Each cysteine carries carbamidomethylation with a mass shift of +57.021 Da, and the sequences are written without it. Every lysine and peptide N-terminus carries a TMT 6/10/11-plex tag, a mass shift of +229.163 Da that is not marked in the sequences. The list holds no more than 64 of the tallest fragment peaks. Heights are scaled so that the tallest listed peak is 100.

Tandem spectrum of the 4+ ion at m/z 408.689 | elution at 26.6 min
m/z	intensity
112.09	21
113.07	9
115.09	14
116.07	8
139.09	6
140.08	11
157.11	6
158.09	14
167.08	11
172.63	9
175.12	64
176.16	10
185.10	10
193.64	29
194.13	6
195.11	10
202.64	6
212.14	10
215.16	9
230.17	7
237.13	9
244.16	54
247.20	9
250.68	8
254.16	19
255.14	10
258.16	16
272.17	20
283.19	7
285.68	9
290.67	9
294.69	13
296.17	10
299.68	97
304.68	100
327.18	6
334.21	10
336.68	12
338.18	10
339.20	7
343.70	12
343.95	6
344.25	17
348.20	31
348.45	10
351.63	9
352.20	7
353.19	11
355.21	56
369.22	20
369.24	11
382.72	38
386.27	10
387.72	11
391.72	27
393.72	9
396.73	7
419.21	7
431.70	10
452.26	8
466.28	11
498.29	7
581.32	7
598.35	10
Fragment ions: 112.09 R-NH3 immonium, 157.11 y1-H2O+, 158.09 y1-NH3+, 175.12 y1+, 193.64 b1++, 230.17 whole tag, 258.16 b2++, 299.68 b3-H3PO4++, 304.68 y5-CH4SO++, 336.68 y5++, 348.20 b4-H3PO4++, 355.21 y3-CH4SO+, 386.27 b1+, 419.21 y3+, 431.70 b5-H3PO4++, 498.29 b2-NH3+, 598.35 b3-H3PO4+
Call: RET[Phospho]PS[Phospho]PRPM[Oxidation]R
P(correct): 0.98
Mods: phosphorylation on T3, phosphorylation on S5 and oxidation on M9 | Molecular formula: C58[13C]4H109N20[15N]O24P2S | Monoisotopic mass: 1630.7255 Da | Share of listed intensity explained: 47% | Cleavages seen: 5 of 9 | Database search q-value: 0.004 | Source protein: Serine/arginine repetitive matrix protein 2 (SRRM2, Q9UQ35) | Residues whose order the peaks leave open: T3-S5, P6-R7, P8-M9

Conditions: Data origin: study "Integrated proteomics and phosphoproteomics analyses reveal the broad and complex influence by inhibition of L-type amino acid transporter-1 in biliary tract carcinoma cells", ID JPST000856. Source organism: Homo sapiens. Sample conditions: strain: KKU-100; material: biliary tract cancer cells; extract: IMAC phosphopeptide enrichment. Peptides were generated by digestion with trypsin. The instrument in this experiment was Q Exactive.